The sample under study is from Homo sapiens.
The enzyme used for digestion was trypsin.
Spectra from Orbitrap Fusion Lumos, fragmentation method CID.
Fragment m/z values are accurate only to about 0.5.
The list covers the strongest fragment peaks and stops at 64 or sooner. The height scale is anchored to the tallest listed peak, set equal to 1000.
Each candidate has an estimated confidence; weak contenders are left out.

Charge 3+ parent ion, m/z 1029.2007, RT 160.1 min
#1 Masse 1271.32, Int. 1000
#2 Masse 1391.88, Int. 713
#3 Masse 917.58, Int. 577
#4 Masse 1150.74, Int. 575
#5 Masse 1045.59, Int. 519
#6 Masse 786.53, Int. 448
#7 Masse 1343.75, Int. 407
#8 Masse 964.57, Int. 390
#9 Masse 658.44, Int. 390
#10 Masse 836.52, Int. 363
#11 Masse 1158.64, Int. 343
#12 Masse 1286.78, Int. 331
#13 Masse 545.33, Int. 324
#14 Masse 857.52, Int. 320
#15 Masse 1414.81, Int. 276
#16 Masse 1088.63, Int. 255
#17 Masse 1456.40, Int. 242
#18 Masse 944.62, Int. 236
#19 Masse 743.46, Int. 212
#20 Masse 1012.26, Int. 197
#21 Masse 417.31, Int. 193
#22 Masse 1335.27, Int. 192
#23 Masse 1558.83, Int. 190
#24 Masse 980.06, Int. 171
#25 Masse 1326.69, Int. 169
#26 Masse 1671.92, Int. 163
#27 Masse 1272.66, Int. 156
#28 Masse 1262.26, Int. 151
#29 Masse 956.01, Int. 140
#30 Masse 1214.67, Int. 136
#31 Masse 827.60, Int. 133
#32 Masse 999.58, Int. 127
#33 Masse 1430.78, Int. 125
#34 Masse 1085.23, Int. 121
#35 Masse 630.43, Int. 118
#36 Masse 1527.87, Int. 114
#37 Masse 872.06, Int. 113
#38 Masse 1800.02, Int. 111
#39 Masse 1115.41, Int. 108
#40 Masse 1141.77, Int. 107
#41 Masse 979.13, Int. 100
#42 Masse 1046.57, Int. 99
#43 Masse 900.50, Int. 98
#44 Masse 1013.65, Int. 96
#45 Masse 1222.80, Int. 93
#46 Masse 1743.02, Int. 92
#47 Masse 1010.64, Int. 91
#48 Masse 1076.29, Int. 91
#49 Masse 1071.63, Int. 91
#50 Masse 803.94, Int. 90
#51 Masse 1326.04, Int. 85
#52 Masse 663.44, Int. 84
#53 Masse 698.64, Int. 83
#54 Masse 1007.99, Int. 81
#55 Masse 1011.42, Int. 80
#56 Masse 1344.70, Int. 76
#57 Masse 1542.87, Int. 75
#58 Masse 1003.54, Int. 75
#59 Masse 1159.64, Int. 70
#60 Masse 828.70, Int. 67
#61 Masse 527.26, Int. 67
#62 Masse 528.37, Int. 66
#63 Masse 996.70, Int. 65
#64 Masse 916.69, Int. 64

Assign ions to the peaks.
y3 417.31
y4 545.33
y5 658.44
y6 786.53
y7 917.58
y8 1045.59
y9 1158.64
y10 1286.78
y11 1414.81
y12 1527.87
y14 1743.02
y14++ 872.06
y17++ 999.58
y20++ 1115.41
b5 630.43
b6 743.46
b7 857.52
b8 944.62
b10 1088.63
b12 1272.66
b13 1343.75
b14 1430.78
b15 1558.83
b16 1671.92
b16++ 836.52
b17 1800.02
b18++ 964.57
b20++ 1085.23
b21++ 1150.74
b22++ 1214.67
b23++ 1271.32
b24++ 1335.27
b25++ 1391.88
b26++ 1456.40
y4-H2O 527.26
b9-H2O 1013.65
b13-H2O++ 663.44
b16-H2O++ 827.60
b19-H2O++ 1012.26
b20-H2O++ 1076.29
b23-H2O++ 1262.26
a8 916.69
a9 1003.54
b17++ or y7-NH3 900.50
y19++ or b10-NH3 1071.63
y8 iso1 1046.57
y9 iso1 1159.64
b13 iso1 1344.70

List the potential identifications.
[+229.1629]-SAGGQLNSSGPSASQLQQLQMQLQLER, probability 99%